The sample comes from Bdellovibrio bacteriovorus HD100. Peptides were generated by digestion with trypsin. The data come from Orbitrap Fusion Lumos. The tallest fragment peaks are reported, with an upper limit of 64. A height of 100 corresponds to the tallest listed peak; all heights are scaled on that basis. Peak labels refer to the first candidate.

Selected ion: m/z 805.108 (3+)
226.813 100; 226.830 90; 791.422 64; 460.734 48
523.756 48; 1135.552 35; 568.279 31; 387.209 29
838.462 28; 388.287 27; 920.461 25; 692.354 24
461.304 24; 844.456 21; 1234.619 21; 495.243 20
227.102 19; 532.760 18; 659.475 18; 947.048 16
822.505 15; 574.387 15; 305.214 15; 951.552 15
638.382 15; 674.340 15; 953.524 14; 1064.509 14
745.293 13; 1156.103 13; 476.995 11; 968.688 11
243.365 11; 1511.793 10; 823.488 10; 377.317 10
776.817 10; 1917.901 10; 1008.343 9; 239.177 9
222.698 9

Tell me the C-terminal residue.
Proline, P.

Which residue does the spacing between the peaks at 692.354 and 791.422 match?
The spacing comes out at 99.068. That corresponds to valine (V), residue mass 99.068.

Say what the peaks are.
227.102  y2-H2O
305.214  whole tag
659.475  internal-LIK(tmtpro)
674.340  b4-H2O
692.354  b4
791.422  b5
822.505  internal-IK(tmtpro)FE
838.462  internal-K(tmtpro)FEE
920.461  b6
947.048  b13^2
953.524  y5
1064.509  b8
1135.552  b9
1234.619  b10

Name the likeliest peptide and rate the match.
(tmtpro)-QGDSVESGAVLIK(tmtpro)FEEP
Assignment confidence: 99%